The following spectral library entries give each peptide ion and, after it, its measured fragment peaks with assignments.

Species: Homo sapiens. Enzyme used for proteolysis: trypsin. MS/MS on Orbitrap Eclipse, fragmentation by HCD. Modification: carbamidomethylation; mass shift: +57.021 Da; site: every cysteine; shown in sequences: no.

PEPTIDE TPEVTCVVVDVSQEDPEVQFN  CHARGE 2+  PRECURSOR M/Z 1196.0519
120.081; 349 = immonium F
121.028; 90
124.898; 56
125.565; 59
126.055; 231
130.064; 54
133.061; 205 = y1
136.075; 98
138.055; 999
144.066; 99
147.114; 82
159.077; 61
168.065; 211
171.112; 66 = a2
171.397; 69
173.129; 80
175.119; 84
181.588; 888
183.113; 88
186.077; 115
188.018; 68
196.059; 70
199.108; 233 = b2
201.123; 118
204.087; 733
216.097; 99
227.103; 511
228.134; 75
230.131; 77
248.141; 115
257.176; 74
274.093; 514
276.188; 86
280.130; 228 = y2
284.126; 114
292.103; 124
310.143; 124 = b3-H2O
326.174; 259 = internal PEV
328.151; 225 = b3
341.222; 88
342.133; 126 = internal EDP
361.154; 114
366.142; 607
390.181; 147 = y3-H2O
391.164; 99 = y3-NH3
408.191; 368 = y3
409.211; 121 = b4-H2O
427.218; 211 = b4
447.210; 78
460.223; 113 = internal VTCV
559.295; 116
569.245; 89
657.241; 227
697.348; 103
733.358; 456 = y6
785.393; 137
787.370; 307 = b7
803.308; 92
848.387; 304 = y7
886.440; 380 = b8
925.360; 106
977.448; 138 = y8
985.509; 369 = b9
992.966; 136
1057.025; 100
1100.544; 282 = b10
1101.531; 144
1105.479; 170 = y9
1130.050; 153
1132.562; 91
1187.089; 139
1187.566; 235 = precursor-NH3²⁺
1192.525; 476 = y10
1199.601; 565 = b11
1292.596; 118
1406.624; 302 = y12
1473.686; 128
1505.696; 127 = y13
1506.672; 140
1543.757; 241 = b14
1658.782; 201 = b15
1983.939; 191 = b18
Estimated confidence: 0.99